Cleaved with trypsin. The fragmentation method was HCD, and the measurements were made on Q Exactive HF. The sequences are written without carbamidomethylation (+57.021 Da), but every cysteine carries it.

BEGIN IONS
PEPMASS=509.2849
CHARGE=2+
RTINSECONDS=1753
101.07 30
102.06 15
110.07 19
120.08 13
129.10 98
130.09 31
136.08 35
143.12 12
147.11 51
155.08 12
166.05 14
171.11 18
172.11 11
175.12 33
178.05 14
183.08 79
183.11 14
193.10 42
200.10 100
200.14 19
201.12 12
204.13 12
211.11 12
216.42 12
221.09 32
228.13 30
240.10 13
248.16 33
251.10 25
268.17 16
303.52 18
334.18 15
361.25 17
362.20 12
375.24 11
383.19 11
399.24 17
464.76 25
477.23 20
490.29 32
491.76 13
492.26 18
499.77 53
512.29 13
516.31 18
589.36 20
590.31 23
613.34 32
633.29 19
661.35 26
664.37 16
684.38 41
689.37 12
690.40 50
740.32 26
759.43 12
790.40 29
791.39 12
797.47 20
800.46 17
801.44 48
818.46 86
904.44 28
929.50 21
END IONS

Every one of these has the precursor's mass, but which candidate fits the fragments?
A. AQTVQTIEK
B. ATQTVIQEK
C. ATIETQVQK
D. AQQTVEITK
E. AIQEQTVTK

The answer is D.

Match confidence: confident
Annotated peaks: imm. Q = 101.07 | imm. E = 102.06 | y(1)-H2O = 129.10 | y(1)-NH3 = 130.09 | y(1) = 147.11 | a(2) = 172.11 | b(2)-NH3 = 183.08 | b(2) = 200.10 | y(2) = 248.16 | y(3) = 361.25 | y(8)-H2O++ = 464.76 | y(4) = 490.29 | y(5) = 589.36 | y(6) = 690.40 | y(7)-H2O = 800.46 | y(7)-NH3 = 801.44 | y(7) = 818.46 | y(8)-NH3 = 929.50